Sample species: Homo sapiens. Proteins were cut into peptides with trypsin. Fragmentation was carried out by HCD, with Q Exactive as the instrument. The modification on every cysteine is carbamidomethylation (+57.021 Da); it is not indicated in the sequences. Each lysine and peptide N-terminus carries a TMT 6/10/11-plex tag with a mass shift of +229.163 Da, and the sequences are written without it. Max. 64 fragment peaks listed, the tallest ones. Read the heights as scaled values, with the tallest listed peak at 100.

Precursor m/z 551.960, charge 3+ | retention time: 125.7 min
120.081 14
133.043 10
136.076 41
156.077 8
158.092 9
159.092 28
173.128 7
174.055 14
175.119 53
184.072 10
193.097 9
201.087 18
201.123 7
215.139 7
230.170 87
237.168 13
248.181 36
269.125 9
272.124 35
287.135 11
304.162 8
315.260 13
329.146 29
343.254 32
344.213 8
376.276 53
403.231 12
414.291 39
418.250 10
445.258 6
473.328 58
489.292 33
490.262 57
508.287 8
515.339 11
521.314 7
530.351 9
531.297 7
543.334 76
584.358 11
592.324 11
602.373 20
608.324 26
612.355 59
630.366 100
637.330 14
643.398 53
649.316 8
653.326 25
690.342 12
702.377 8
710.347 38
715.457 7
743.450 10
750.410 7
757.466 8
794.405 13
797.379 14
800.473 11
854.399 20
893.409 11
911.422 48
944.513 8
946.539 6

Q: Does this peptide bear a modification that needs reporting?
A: No, none to report.

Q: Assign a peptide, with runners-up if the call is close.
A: IAESLGGSGYSVER, probability 99%

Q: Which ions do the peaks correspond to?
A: 136.08: immonium Y; 158.09: y1-NH3; 173.13: int. SL-CO; 175.12: y1; 201.09: int. AE; 201.12: int. SL; 230.17: cleaved tag; 287.14: y2-NH3; 304.16: y2; 315.26: a1; 343.25: b1; 403.23: y3; 414.29: b2; 490.26: y4; 515.34: a3; 543.33: b3; 602.37: a4; 612.36: b4-H2O; 630.37: b4; 653.33: y5; 710.35: y6; 715.46: a5; 743.45: b5; 797.38: y7; 800.47: b6; 854.40: y8; 893.41: y9-H2O; 911.42: y9

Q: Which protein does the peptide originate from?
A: Protein EFR3 homolog A (EFR3A, Q14156), residues 665 to 678.